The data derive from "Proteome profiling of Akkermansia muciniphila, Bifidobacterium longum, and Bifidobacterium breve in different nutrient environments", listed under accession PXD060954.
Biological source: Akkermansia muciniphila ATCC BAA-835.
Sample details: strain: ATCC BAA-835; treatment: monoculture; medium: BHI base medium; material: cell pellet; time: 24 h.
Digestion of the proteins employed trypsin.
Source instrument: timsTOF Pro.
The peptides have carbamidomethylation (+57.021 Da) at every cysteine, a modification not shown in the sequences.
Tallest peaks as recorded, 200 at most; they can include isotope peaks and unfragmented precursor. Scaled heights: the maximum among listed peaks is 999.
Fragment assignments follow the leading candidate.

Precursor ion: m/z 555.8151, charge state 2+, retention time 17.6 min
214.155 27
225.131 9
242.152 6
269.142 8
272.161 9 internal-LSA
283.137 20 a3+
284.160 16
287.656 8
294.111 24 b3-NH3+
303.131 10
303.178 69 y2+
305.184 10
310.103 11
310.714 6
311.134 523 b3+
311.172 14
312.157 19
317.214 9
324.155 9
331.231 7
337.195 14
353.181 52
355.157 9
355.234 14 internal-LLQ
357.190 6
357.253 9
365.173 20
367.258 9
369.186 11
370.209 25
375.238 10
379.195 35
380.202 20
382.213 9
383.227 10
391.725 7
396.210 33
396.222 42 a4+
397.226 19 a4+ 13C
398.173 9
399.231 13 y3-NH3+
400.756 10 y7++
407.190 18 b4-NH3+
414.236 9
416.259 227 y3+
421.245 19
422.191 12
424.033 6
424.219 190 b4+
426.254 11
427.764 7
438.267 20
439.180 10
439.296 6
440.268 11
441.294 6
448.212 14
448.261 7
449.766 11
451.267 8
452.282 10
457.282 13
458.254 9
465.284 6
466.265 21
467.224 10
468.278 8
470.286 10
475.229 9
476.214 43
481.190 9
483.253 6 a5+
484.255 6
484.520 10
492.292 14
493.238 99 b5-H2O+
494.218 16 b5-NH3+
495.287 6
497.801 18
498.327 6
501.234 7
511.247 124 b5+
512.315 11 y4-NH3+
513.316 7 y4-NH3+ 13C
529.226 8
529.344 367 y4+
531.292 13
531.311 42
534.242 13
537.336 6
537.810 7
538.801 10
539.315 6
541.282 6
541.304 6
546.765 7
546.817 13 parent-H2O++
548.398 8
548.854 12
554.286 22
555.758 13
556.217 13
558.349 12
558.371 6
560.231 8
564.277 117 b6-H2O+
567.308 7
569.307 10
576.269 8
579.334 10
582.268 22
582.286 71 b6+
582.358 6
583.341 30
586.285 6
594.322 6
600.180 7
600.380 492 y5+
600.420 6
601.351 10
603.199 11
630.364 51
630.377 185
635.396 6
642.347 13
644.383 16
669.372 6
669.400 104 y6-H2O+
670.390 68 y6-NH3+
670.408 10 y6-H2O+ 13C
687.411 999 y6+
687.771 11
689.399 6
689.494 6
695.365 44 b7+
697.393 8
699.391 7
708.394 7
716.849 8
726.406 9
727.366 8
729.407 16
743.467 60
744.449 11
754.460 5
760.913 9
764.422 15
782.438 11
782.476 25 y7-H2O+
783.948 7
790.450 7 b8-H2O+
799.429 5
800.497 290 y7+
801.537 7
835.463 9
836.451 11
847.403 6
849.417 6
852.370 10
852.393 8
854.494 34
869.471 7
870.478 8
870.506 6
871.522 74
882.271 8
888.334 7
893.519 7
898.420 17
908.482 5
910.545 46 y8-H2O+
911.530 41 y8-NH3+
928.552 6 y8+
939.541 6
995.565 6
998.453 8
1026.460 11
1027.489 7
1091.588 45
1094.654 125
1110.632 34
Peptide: [Glu->pyro-Glu]-EAQLSALLQR - favoured